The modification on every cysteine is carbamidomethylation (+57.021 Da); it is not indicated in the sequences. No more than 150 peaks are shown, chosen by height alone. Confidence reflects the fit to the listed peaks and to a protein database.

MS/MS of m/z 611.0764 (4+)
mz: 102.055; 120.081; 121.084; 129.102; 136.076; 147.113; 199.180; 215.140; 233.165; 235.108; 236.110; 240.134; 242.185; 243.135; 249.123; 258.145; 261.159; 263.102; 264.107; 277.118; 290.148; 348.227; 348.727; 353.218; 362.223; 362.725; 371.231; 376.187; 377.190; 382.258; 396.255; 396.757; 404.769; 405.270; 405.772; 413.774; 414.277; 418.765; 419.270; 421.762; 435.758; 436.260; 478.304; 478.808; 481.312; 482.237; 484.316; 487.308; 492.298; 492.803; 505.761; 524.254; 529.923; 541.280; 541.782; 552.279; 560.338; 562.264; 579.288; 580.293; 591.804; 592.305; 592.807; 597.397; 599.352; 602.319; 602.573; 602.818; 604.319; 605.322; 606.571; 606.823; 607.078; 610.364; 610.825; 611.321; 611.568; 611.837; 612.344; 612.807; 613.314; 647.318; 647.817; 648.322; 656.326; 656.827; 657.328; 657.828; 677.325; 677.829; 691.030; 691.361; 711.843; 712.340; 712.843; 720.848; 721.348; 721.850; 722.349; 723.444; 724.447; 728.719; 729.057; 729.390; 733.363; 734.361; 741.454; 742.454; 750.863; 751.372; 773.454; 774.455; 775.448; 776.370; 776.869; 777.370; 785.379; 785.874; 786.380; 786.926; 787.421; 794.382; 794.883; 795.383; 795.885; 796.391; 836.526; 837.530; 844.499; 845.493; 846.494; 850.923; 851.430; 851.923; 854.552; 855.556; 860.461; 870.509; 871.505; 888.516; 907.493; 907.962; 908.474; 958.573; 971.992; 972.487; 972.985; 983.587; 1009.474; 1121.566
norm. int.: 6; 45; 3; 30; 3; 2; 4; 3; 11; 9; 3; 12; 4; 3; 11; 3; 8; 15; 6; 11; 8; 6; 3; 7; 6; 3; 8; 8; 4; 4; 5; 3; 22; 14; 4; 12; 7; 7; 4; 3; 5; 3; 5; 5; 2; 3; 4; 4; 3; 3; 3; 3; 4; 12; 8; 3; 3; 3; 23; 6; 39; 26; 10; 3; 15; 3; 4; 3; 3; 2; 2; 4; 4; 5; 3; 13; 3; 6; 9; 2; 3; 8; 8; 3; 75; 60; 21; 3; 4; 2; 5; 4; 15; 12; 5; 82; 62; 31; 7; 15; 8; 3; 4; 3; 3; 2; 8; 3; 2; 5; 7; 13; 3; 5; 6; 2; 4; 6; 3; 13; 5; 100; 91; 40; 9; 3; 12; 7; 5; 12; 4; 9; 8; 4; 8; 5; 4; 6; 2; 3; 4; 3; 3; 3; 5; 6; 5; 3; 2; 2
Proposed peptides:
1) EKLKELIFEETARFQPGYRS 0.99
PTMs: none
Formula: C111H173N29O33
Precursor error: +0.6 ppm
Matched intensity: 72%
Protein match: Mitogen-activated protein kinase 1 (MAPK1, P28482)
Order taken from the database: E1-K2, E5-L6, R13-Q15, G17-S20
Identified fragments: 102.055 a1, 120.081 immonium F, 121.084 immonium F isotope, 136.076 immonium Y, 215.140 int. EL-CO, 233.165 int. IF-CO, 240.134 b2-H2O, 242.185 int. KL, 243.135 int. EL, 249.123 int. FE-CO, 258.145 b2, 261.159 int. IF, 277.118 int. FE, 290.148 y5²⁺, 353.218 b3-H2O, 362.223 b6-H2O²⁺, 362.725 b6-H2O²⁺ isotope, 371.231 b3, 418.765 b7-H2O²⁺, 419.270 b7-H2O²⁺ isotope, 481.312 b4-H2O, 482.237 y4, 484.316 int. LKEL, 492.298 b8-H2O²⁺, 492.803 b8-H2O²⁺ isotope, 505.761 y8²⁺, 529.923 y13³⁺, 541.280 y9²⁺, 541.782 y9²⁺ isotope, 562.264 y5-NH3, 579.288 y5, 580.293 y5 isotope, 591.804 y10²⁺, 592.305 y10²⁺ isotope, 592.807 y10²⁺ 2nd isotope, 606.571 precursor-H2O⁴⁺, 606.823 precursor-NH3⁴⁺, 607.078 precursor-NH3⁴⁺ isotope, 647.318 y11-H2O²⁺, 647.817 y11-H2O²⁺ isotope, 648.322 y11-H2O²⁺ 2nd isotope, 656.326 y11²⁺, 656.827 y11²⁺ isotope, 657.328 y11²⁺ 2nd isotope, 657.828 y11²⁺ 3rd isotope, 691.030 y17³⁺, 691.361 y17³⁺ isotope, 711.843 y12-H2O²⁺, 712.340 y12-H2O²⁺ isotope, 712.843 y12-H2O²⁺ 2nd isotope, 720.848 y12²⁺, 721.348 y12²⁺ isotope, 721.850 y12²⁺ 2nd isotope, 722.349 y12²⁺ 3rd isotope, 723.444 b6-H2O, 724.447 b6-H2O isotope, 728.719 y18³⁺, 729.057 y18³⁺ isotope, 729.390 y18³⁺ 2nd isotope, 741.454 b6, 742.454 b6 isotope, 785.379 y13-H2O²⁺, 785.874 y13-NH3²⁺, 786.380 y13-NH3²⁺ isotope, 794.382 y13²⁺, 794.883 y13²⁺ isotope, 795.383 y13²⁺ 2nd isotope, 795.885 y13²⁺ 3rd isotope, 836.526 b7-H2O, 837.530 b7-H2O isotope, 850.923 y14²⁺, 851.430 y14²⁺ isotope, 971.992 y16²⁺, 972.487 y16²⁺ isotope, 972.985 y16²⁺ 2nd isotope, 983.587 b8-H2O

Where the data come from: Source organism: Homo sapiens. Sample conditions: material: cultured breast cancer cells; fraction: 01. The peptide ions were fragmented by HCD.